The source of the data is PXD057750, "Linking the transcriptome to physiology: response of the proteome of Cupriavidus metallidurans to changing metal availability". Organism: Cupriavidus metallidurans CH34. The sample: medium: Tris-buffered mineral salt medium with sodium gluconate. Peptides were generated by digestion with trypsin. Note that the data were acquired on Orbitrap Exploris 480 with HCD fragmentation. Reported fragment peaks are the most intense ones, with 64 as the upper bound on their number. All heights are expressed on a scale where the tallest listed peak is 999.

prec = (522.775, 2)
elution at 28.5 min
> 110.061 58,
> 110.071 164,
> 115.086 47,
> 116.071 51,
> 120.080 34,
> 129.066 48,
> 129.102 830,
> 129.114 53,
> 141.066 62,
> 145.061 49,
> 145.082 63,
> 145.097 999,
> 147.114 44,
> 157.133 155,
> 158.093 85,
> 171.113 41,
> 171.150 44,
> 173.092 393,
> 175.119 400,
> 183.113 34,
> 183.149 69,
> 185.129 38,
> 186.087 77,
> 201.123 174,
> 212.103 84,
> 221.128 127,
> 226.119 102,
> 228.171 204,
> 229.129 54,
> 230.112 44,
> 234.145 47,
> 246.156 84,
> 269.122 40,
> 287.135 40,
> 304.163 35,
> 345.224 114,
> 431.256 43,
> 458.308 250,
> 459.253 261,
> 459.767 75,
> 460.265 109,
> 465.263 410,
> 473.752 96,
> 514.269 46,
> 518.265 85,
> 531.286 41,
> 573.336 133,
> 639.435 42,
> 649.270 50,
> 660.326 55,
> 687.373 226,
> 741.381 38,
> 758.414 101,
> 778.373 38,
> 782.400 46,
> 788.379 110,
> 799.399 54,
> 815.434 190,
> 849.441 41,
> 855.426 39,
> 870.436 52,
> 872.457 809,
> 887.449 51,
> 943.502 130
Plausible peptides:
1. TAGGANDLVAR (confidence 99%)
Modified residues: none | Matched intensity: 54% | Organism: Cupriavidus metallidurans | Observed mass: 1043.535 Da | Peptide ends: one end was not made by the enzyme
Assigned peaks:
> 110.061 58 (?),
> 110.071 164 (?),
> 115.086 47 (?),
> 116.071 51 (?),
> 120.080 34 (?),
> 129.066 48 (internal AG),
> 129.102 830 (?),
> 129.114 53 (imm. R),
> 141.066 62 (?),
> 145.061 49 (?),
> 145.082 63 (?),
> 145.097 999 (a2),
> 147.114 44 (?),
> 157.133 155 (?),
> 158.093 85 (y1-NH3),
> 171.113 41 (internal VA),
> 171.150 44 (?),
> 173.092 393 (b2),
> 175.119 400 (y1),
> 183.113 34 (?),
> 183.149 69 (?),
> 185.129 38 (?),
> 186.087 77 (internal AN),
> 201.123 174 (?),
> 212.103 84 (b3-H2O),
> 221.128 127 (?),
> 226.119 102 (?),
> 228.171 204 (?),
> 229.129 54 (y2-NH3),
> 230.112 44 (b3),
> 234.145 47 (?),
> 246.156 84 (y2),
> 269.122 40 (b4-H2O),
> 287.135 40 (b4),
> 304.163 35 (?),
> 345.224 114 (y3),
> 431.256 43 (?),
> 458.308 250 (y4),
> 459.253 261 (?),
> 459.767 75 (?),
> 460.265 109 (?),
> 465.263 410 (?),
> 473.752 96 (?),
> 514.269 46 (precursor-NH3++),
> 518.265 85 (?),
> 531.286 41 (?),
> 573.336 133 (y5),
> 639.435 42 (?),
> 649.270 50 (?),
> 660.326 55 (?),
> 687.373 226 (y6),
> 741.381 38 (y7-NH3),
> 758.414 101 (y7),
> 778.373 38 (?),
> 782.400 46 (?),
> 788.379 110 (?),
> 799.399 54 (b9),
> 815.434 190 (y8),
> 849.441 41 (?),
> 855.426 39 (y9-NH3),
> 870.436 52 (b10),
> 872.457 809 (y9),
> 887.449 51 (?),
> 943.502 130 (y10)